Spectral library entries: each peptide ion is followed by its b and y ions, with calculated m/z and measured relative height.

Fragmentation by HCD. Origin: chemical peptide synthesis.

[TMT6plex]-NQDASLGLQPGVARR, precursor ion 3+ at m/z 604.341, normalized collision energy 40
peak 175.119 / 0.540 = y1
peak 201.632 / 0.010 = y3^2
peak 279.677 / 0.020 = y5^2
peak 328.204 / 0.390 = y6^2
peak 331.220 / 0.020 = y2
peak 344.213 / 0.120 = b1
peak 392.233 / 0.040 = y7^2
peak 402.257 / 0.070 = y3
peak 448.775 / 0.020 = y8^2
peak 472.272 / 0.130 = b2
peak 477.286 / 0.050 = y9^2
peak 501.326 / 0.030 = y4
peak 533.828 / 0.040 = y10^2
peak 558.347 / 0.090 = y5
peak 577.344 / 0.060 = y11^2
peak 587.299 / 0.640 = b3
peak 612.862 / 0.200 = y12^2
peak 655.400 / 0.530 = y6
peak 658.336 / 0.380 = b4
peak 670.376 / 0.030 = y13^2
peak 734.405 / 0.030 = y14^2
peak 745.368 / 0.800 = b5
peak 783.458 / 0.070 = y7
peak 818.952 / 0.060 = b14^2
peak 858.452 / 0.230 = b6
peak 896.542 / 0.010 = y8
peak 915.473 / 1.000 = b7
peak 953.564 / 0.050 = y9
peak 1028.557 / 0.180 = b8
peak 1156.616 / 0.050 = b9

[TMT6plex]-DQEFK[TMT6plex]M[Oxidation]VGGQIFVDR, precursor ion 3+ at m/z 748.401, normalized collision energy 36
peak 175.119 / 1.000 = y1
peak 290.146 / 0.071 = y2
peak 345.197 / 0.323 = b1
peak 389.214 / 0.061 = y3
peak 473.256 / 0.101 = b2
peak 536.283 / 0.091 = y4
peak 553.816 / 0.333 = b5^2
peak 602.298 / 0.202 = b3
peak 627.334 / 0.101 = b6^2
peak 649.367 / 0.061 = y5
peak 676.868 / 0.071 = b7^2
peak 705.379 / 0.040 = b8^2
peak 733.889 / 0.040 = b9^2
peak 749.367 / 0.081 = b4
peak 777.425 / 0.030 = y6
peak 797.919 / 0.172 = b10^2
peak 821.453 / 0.030 = y12^2
peak 834.447 / 0.071 = y7
peak 854.461 / 0.151 = b11^2
peak 891.468 / 0.323 = y8
peak 927.995 / 0.040 = b12^2
peak 950.003 / 0.040 = y14^2
peak 990.537 / 0.212 = y9
peak 1035.042 / 0.101 = b14^2
peak 1106.625 / 0.040 = b5

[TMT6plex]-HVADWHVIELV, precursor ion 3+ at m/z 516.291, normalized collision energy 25
peak 118.086 / 0.200 = y1
peak 231.170 / 0.090 = y2
peak 269.171 / 0.010 = b3^2
peak 367.229 / 0.020 = b1
peak 488.254 / 0.190 = b6^2
peak 537.788 / 0.270 = b7^2
peak 594.330 / 0.140 = b8^2
peak 652.362 / 0.040 = b4
peak 658.851 / 1.000 = b9^2
peak 715.393 / 0.320 = b10^2
peak 838.441 / 0.010 = b5

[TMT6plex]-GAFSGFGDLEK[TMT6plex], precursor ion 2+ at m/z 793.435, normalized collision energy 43
peak 287.192 / 0.690 = b1
peak 358.229 / 1.000 = b2
peak 376.276 / 0.870 = y1
peak 505.297 / 0.640 = b3
peak 592.329 / 0.320 = b4
peak 618.402 / 0.530 = y3
peak 649.351 / 0.330 = b5
peak 733.429 / 0.070 = y4
peak 790.451 / 0.180 = y5
peak 796.419 / 0.130 = b6
peak 853.441 / 0.080 = b7
peak 937.519 / 0.060 = y6
peak 968.468 / 0.590 = b8
peak 994.541 / 0.090 = y7
peak 1081.552 / 0.150 = b9
peak 1210.594 / 0.060 = b10
peak 1228.641 / 0.080 = y9
peak 1299.678 / 0.020 = y10

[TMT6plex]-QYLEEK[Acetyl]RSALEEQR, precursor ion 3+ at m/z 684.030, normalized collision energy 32
peak 175.119 / 0.290 = y1
peak 303.178 / 0.860 = y2
peak 358.229 / 0.200 = b1
peak 432.220 / 0.180 = y3
peak 494.762 / 0.020 = y8^2
peak 521.292 / 0.120 = b2
peak 561.263 / 0.080 = y4
peak 579.815 / 1.000 = y9^2
peak 609.838 / 0.150 = b7^2
peak 634.376 / 0.140 = b3
peak 644.336 / 0.310 = y10^2
peak 653.354 / 0.040 = b8^2
peak 674.347 / 0.140 = y5
peak 688.872 / 0.150 = b9^2
peak 708.857 / 0.030 = y11^2
peak 745.414 / 0.220 = b10^2
peak 763.419 / 0.230 = b4
peak 765.400 / 0.060 = y12^2
peak 809.936 / 0.400 = b11^2
peak 832.416 / 0.190 = y7
peak 846.931 / 0.170 = y13^2
peak 874.457 / 0.610 = b12^2
peak 892.461 / 0.290 = b5
peak 938.486 / 0.140 = b13^2
peak 1062.567 / 0.020 = b6